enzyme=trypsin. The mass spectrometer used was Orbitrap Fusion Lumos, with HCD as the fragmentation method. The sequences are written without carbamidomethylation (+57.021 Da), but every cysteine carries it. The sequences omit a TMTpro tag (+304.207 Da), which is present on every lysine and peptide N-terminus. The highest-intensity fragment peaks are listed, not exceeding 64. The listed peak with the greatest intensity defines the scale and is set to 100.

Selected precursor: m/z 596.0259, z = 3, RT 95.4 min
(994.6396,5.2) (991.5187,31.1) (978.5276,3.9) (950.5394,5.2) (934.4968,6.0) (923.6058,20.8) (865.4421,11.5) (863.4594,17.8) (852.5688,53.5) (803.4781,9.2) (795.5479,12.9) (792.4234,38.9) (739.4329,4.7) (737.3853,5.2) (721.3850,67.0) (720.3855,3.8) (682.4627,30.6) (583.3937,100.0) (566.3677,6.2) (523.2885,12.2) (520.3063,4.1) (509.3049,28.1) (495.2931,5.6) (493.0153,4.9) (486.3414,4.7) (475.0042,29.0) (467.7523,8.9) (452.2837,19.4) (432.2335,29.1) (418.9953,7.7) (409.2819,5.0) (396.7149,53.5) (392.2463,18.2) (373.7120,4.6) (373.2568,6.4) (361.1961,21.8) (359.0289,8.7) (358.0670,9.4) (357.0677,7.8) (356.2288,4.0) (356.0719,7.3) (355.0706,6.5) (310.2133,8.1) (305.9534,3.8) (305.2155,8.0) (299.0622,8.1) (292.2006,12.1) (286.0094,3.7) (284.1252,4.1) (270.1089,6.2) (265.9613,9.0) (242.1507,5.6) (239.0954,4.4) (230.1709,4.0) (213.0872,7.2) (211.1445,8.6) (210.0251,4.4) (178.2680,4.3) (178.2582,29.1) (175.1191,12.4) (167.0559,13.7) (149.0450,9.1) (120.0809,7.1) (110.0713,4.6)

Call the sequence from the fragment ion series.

Charge 3+ and m/z 596.0259 put the neutral mass of the precursor at 1785.056 Da.

The y series is read from the C-terminus and starts from water plus a proton (19.018):
y1 175.1191: +156.1013 = R
y3 373.2568: +198.1377 = maybe V + V
y4 486.3414: +113.0846 = L/I
y5 583.3937: +97.0523 = P
y6 682.4627: +99.0690 = V
y7 795.5479: +113.0852 = L/I
y8 852.5688: +57.0209 = G
y9 923.6058: +71.0370 = A
y10 994.6396: +71.0338 = A
Taking the last y ion from MH+ leaves 791.42 = an unassigned stretch

b series, N-terminal residue first, counted from a proton (1.007):
b1 452.2837: +451.2764 = F with the terminal +304.21
b2 509.3049: +57.0212 = G
b4 721.3850: +212.0801 = a gap (could be D + P, in either order)
b5 792.4234: +71.0384 = A
b6 863.4594: +71.0360 = A
b7 934.4968: +71.0374 = A
b8 991.5187: +57.0219 = G

Combined: FG<212.0801>AAAGLVPL<198.1377>R. These steps give only the mass of each gap. L is written for L/I.

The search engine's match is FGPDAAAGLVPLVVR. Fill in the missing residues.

PD weighs 212.080, for the gap of 212.0801.
VV weighs 198.137, for the gap of 198.1377.
The peptide's calculated mass is 1785.047 Da.

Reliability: 99%
Ion assignments: [(583.3937, "y5"), (721.3850, "b4"), (852.5688, "y8"), (792.4234, "b5"), (991.5187, "b8"), (682.4627, "y6"), (509.3049, "b2"), (923.6058, "y9"), (452.2837, "b1"), (863.4594, "b6"), (795.5479, "y7"), (175.1191, "y1"), (292.2006, "y5(2+)"), (211.1445, "PL internal"), (310.2133, "LVP internal"), (305.2155, "whole tag"), (213.0872, "PD internal"), (120.0809, "Imm-F"), (373.2568, "y3"), (566.3677, "y5-17"), (270.1089, "GPD internal"), (934.4968, "b7"), (242.1507, "AGL internal"), (994.6396, "y10"), (409.2819, "VPLV internal"), (486.3414, "y4"), (284.1252, "PDA internal"), (356.2288, "y3-17")]